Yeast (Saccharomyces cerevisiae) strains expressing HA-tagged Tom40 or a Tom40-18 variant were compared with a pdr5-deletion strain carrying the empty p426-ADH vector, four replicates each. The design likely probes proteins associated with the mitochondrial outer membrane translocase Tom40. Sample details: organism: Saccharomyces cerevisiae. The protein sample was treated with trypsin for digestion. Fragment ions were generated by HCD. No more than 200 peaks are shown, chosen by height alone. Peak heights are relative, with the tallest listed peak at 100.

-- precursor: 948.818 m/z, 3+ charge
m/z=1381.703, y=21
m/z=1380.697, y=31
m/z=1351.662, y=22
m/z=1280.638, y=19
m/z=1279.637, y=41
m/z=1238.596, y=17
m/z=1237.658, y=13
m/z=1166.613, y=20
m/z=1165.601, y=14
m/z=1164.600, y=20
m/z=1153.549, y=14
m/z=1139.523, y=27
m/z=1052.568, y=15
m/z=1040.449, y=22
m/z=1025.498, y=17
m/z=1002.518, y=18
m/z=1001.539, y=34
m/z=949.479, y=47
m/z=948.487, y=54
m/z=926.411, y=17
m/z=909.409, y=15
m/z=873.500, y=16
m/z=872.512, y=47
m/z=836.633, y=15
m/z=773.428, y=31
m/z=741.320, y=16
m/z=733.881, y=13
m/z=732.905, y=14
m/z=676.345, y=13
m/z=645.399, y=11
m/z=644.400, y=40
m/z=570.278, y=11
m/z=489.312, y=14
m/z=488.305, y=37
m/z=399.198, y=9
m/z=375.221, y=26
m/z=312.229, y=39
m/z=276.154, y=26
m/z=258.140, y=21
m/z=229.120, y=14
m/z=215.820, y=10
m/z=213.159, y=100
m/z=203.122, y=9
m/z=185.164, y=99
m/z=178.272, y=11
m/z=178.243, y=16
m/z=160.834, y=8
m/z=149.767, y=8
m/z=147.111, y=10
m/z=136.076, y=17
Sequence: IVVMGNTHTVNANLTDYEVEGVLVEK (99%)
Modifications: none
Monoisotopic mass: 2843.4375 Da
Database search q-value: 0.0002
Residues whose order the peaks leave open: I1-V2, M4-V10, G21-V22
Ions assigned:
y1	147.111
y2	276.154
y3	375.221
y4	488.305
y6	644.400
y7	773.428
y8	872.512
y9	1001.539
y10	1164.600
y11	1279.637
y12	1380.697
b2	213.159
b3	312.229
b10	1052.568
b11	1166.613
b12	1237.658
b13	1351.662
b13++	676.345
y2-H2O	258.140
a2	185.164
int(VNAN)	399.198
imm. Y	136.076
y4 iso1	489.312
y6 iso1	645.399
y10 iso1	1165.601
y11 iso1	1280.638
y12 iso1	1381.703